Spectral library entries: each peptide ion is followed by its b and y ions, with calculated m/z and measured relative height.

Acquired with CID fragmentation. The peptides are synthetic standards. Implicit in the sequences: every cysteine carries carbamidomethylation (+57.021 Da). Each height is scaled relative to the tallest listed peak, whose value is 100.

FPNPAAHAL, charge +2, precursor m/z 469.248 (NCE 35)
132.102 1 y_1
203.139 8 y_2
241.640 1 y_5++
245.128 21 b_2
290.166 9 y_6++
340.198 7 y_3
347.188 27 y_7++
359.171 17 b_3
368.182 51 b_7++
395.714 100 y_8++
403.701 81 b_8++
411.235 8 y_4
482.272 5 y_5
527.261 3 b_5
579.325 61 y_6
598.298 7 b_6
693.368 39 y_7
735.357 18 b_7
790.421 6 y_8
806.394 3 b_8

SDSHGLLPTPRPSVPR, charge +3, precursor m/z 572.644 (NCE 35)
175.119 1 y_1
186.124 1 y_3++
203.066 1 b_2
214.082 1 b_4++
272.172 1 y_2
278.166 1 y_5++
290.098 1 b_3
299.135 1 b_6++
355.677 1 b_7++
356.217 1 y_6++
371.240 1 y_3
404.743 2 y_7++
427.157 6 b_4
454.727 1 b_9++
455.267 1 y_8++
458.272 1 y_4
484.179 4 b_5
503.793 25 y_9++
555.325 4 y_5
560.335 23 y_10++
581.304 1 b_11++
597.263 5 b_6
616.877 17 y_11++
629.831 1 b_12++
645.388 100 y_12++
710.347 6 b_7
711.426 2 y_6
713.917 8 y_13++
722.881 1 b_14++
757.434 5 y_14++
771.407 1 b_15++
807.400 1 b_8
808.479 1 y_7
908.447 1 b_9
909.526 1 y_8
1006.579 1 y_9
1444.754 1 b_14

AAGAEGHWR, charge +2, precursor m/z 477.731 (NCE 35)
143.081 2 b_2
175.119 7 y_1
200.103 5 b_3
271.140 5 b_4
278.143 1 y_4++
297.635 1 b_7++
342.664 2 y_5++
361.198 19 y_2
378.183 11 y_6++
390.675 2 b_8++
400.183 17 b_5
406.694 100 y_7++
442.212 34 y_8++
457.204 4 b_6
498.257 10 y_3
555.279 39 y_4
594.263 24 b_7
684.321 35 y_5
755.358 5 y_6
780.342 8 b_8
812.380 26 y_7
883.417 1 y_8

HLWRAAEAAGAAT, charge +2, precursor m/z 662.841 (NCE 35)
191.103 1 y_2
251.150 4 b_2
262.140 1 y_3
319.161 1 y_4
368.206 1 b_6++
390.198 2 y_5
432.727 1 b_7++
437.230 1 b_3
461.235 2 y_6
468.246 4 b_8++
503.764 14 b_9++
532.275 35 b_10++
537.770 1 y_11++
567.794 100 b_11++
590.278 6 y_7
593.331 7 b_4
594.312 13 y_12++
603.312 99 b_12++
732.352 1 y_9
735.405 5 b_6
864.448 7 b_7
888.453 3 y_10
935.485 8 b_8
1006.522 8 b_9
1063.543 2 b_10
1074.533 10 y_11
1134.580 4 b_11
1187.617 1 y_12
1205.617 1 b_12

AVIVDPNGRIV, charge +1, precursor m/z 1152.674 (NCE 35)
383.265 1 b_4
387.271 1 y_3
444.293 1 y_4
498.292 1 b_5
558.336 1 y_5
595.345 1 b_6
655.389 100 y_6
709.388 1 b_7
766.409 1 b_8
770.416 1 y_7
869.484 1 y_8
922.510 6 b_9
982.568 1 y_9
1035.595 4 b_10
1081.636 1 y_10

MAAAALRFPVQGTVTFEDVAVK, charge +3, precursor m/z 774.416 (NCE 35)
246.181 2 y_2
274.122 6 b_3
317.218 6 y_3
343.194 1 b_7++
345.159 7 b_4
404.216 1 y_7++
416.196 12 b_5
416.287 12 y_4
454.740 2 y_8++
465.255 3 b_9++
514.789 8 b_10++
529.280 8 b_6
531.314 6 y_5
578.818 26 b_11++
583.309 3 y_11++
607.329 7 b_12++
647.338 9 y_12++
657.853 33 b_13++
660.356 20 y_6
685.381 22 b_7
707.387 33 b_14++
745.398 20 y_14++
757.911 31 b_15++
807.425 34 y_7
818.933 22 y_15++
831.445 9 b_16++
832.450 18 b_8
895.967 12 b_17++
896.983 32 y_16++
908.472 100 y_8
953.480 59 b_18++
953.525 59 y_17++
989.044 42 y_18++
1003.014 17 b_19++
1007.541 21 y_9
1024.562 24 y_19++
1028.571 17 b_10
1038.533 19 b_20++
1060.081 41 y_20++
1088.067 47 b_21++
1095.599 8 y_21++
1108.589 5 y_10
1156.630 7 b_11
1165.610 20 y_11
1213.651 1 b_12
1293.668 3 y_12
1314.699 1 b_13
1392.737 1 y_13
1413.767 1 b_14
1905.953 1 b_18
1906.043 1 y_17

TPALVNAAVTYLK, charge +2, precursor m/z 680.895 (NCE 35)
199.108 3 b_2
260.197 3 y_2
270.145 17 b_3
383.229 26 b_4
423.260 8 y_3
440.250 2 y_8++
482.297 21 b_5
489.785 3 y_9++
524.308 25 y_4
546.327 2 y_10++
581.845 3 y_11++
596.340 6 b_6
623.376 14 y_5
630.372 34 y_12++
667.377 5 b_7
694.413 22 y_6
738.414 2 b_8
765.451 23 y_7
837.483 8 b_9
879.493 100 y_8
938.531 4 b_10
978.562 100 y_9
1091.646 25 y_10
1101.594 2 b_11
1162.683 21 y_11
1214.678 4 b_12
1259.736 1 y_12

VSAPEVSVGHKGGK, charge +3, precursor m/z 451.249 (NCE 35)
147.113 1 y_1
187.108 14 b_2
195.129 3 y_4++
204.134 1 y_2
258.145 2 b_3
261.156 1 y_3
263.658 1 y_5++
292.169 1 y_6++
341.703 1 y_7++
355.198 1 b_4
385.219 1 y_8++
389.251 19 y_4
434.754 2 y_9++
482.248 1 b_10++
484.240 1 b_5
499.275 2 y_10++
526.310 1 y_5
546.296 1 b_11++
547.801 76 y_11++
574.807 13 b_12++
583.309 100 b_6
583.320 100 y_12++
583.331 100 y_6
603.317 2 b_13++
626.836 75 y_13++
670.341 1 b_7
682.399 1 y_7
769.409 1 b_8
769.432 1 y_8
826.430 1 b_9
868.500 1 y_9
997.543 1 y_10
1094.595 1 y_11

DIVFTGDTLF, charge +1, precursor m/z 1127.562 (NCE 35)
328.187 1 b_3
380.218 1 y_3
475.255 1 b_4
495.245 1 y_4
552.266 1 y_5
576.303 4 b_5
633.324 2 b_6
653.314 8 y_6
748.351 5 b_7
800.383 17 y_7
849.399 33 b_8
899.451 7 y_8
962.483 100 b_9
1012.535 1 y_9

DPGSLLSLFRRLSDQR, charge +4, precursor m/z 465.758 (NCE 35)
152.092 1 y_2++
175.119 1 y_1
213.087 4 b_2
253.122 1 y_4++
270.108 1 b_3
303.178 19 y_2
357.140 2 b_4
359.869 1 y_8+++
387.714 1 y_6++
397.563 1 y_9+++
418.204 1 y_3
426.574 5 y_10+++
452.598 4 b_12+++
464.269 1 y_11+++
465.765 1 y_7++
470.225 1 b_5
481.609 4 b_13+++
501.963 16 y_12+++
505.237 1 y_4
519.951 12 b_14+++
530.974 18 y_13+++
539.299 1 y_8++
543.801 3 b_10++
549.981 100 y_14+++
562.637 1 b_15+++
582.332 2 y_15+++
595.841 1 y_9++
618.321 1 y_5
621.851 1 b_11++
639.357 1 y_10++
670.341 1 b_7
678.393 1 b_12++
721.909 1 b_13++
752.441 1 y_12++
774.422 1 y_6
783.425 1 b_8
824.468 1 y_14++
843.452 1 b_15++
1086.594 1 b_10